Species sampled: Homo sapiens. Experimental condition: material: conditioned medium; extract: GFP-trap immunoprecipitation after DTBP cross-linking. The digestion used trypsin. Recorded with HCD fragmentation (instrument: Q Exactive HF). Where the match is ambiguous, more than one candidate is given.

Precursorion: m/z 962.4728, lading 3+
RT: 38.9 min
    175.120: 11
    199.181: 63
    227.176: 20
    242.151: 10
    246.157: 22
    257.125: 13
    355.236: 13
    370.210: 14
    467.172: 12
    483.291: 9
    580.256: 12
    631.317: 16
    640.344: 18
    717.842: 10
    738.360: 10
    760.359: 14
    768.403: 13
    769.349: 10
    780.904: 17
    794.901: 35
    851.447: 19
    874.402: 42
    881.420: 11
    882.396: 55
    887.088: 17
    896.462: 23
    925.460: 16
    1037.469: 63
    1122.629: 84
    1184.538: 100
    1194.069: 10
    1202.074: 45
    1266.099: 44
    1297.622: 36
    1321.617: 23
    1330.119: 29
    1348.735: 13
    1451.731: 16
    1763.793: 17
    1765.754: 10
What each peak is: {"y1": 175.120, "y2": 246.157, "y5": 631.317, "y6": 760.359, "y7": 874.402, "y8": 1037.469, "y9": 1184.538, "y10": 1297.622, "y11^2+": 717.842, "y12^2+": 769.349, "y14": 1763.793, "y14^2+": 882.396, "y20^2+": 1202.074, "y22^2+": 1266.099, "y23^2+": 1330.119, "y23^3+": 887.088, "b2": 227.176, "b3": 355.236, "b5": 483.291, "b11": 1122.629, "b13": 1348.735, "b14": 1451.731, "b15^2+": 794.901, "b16^2+": 851.447, "y23-17^2+": 1321.617, "a2": 199.181, "internal-IQ": 242.151, "internal-QQ": 257.125, "internal-IQGA": 370.210, "internal-PECH": 467.172, "internal-PECHL": 580.256, "internal-PTIRGD": 640.344}
First choice: LIQGAPTIRGDPECHLFYNEQQEAR - 99%
Modified residues: none
Molecular formula: C125H193N37O40S
Calculated monoisotopic mass: 2884.3926 Da
Bond coverage: 14 of 24
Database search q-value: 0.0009
Protein match: Insulin-like growth factor-binding protein 2 (IGFBP2, P18065)
Taxon: Homo sapiens